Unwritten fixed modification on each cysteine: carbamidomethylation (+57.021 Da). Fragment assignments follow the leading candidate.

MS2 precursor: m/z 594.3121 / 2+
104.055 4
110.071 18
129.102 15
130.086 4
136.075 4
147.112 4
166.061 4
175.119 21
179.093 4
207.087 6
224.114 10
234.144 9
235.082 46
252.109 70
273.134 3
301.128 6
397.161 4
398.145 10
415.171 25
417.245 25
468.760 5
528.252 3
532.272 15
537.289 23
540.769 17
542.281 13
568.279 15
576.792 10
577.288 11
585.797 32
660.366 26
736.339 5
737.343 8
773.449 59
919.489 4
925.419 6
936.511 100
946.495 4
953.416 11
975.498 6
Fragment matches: 110.071 Imm-H; 136.075 Imm-Y; 175.119 y1; 224.114 a2; 235.082 b2-NH3; 252.109 b2; 273.134 int(HY-CO); 301.128 int(HY); 397.161 b3-H2O; 398.145 b3-NH3; 415.171 b3; 417.245 y3; 468.760 y7++; 528.252 b4; 532.272 y4; 537.289 y8++; 585.797 precursor-NH3++; 660.366 y5; 773.449 y6; 919.489 y7-NH3; 936.511 y7
First choice: NHYLKDIER (confident)
Modified residues: none
Molecular formula: C52H82N16O16
Calculated mass: 1186.6095 Da
Precursor mass error: +0.1 ppm
Share of listed intensity explained: 76%
Source protein: Long-chain-fatty-acid--CoA ligase 4 (ACSL4, O60488)
Residues: 698-706
Taxon: Homo sapiens
Stretches of unproven order: I7-E8

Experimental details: The sample under study is from Homo sapiens. Sample details: material: right atrium biopsy; clinical group: mitral valve regurgitation; fraction: 12. Proteins were cut into peptides with trypsin. Instrument: Q Exactive, HCD.